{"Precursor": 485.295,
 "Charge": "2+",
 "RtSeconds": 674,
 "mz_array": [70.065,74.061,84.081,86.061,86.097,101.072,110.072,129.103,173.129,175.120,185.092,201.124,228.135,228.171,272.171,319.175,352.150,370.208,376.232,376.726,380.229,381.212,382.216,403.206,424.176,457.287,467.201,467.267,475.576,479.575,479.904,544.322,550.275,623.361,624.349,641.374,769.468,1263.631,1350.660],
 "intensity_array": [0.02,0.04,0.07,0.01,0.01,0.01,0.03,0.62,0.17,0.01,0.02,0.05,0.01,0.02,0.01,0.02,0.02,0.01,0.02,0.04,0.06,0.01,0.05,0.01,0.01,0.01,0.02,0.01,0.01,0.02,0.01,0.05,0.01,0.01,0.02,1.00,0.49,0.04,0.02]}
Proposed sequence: TVKPSGKPR
Confidence: 0.99
Close rivals: none
PTMs: none | Molecular formula: C42H76N14O12 | Calculated mass: 968.5767 Da | Cleavages seen: 6 of 8 | Source protein: Melanophilin (MLPH, Q9BV36) | Location: 499-507 | Species: Homo sapiens | Precursor neutral mass: 968.575 Da | Order not fixed by the main ion series: T1-V2, G6-K7
Annotated peaks:
175.120  y1
272.171  y2
457.287  y4
544.322  y5
641.374  y6
769.468  y7
201.124  b2
623.361  y6-H2O
624.349  y6-NH3
376.232  y7-H2O(2+)
376.726  y7-NH3(2+)
74.061  a1
173.129  a2
185.092  internal PS
228.171  internal VK
370.208  internal KPSG
70.065  imm(P)
84.081  imm(K-NH3)

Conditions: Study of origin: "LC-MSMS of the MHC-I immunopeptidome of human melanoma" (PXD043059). Sample source (organism): Homo sapiens. The peptides were analyzed without enzymatic digestion. Which instrument? orbitrap.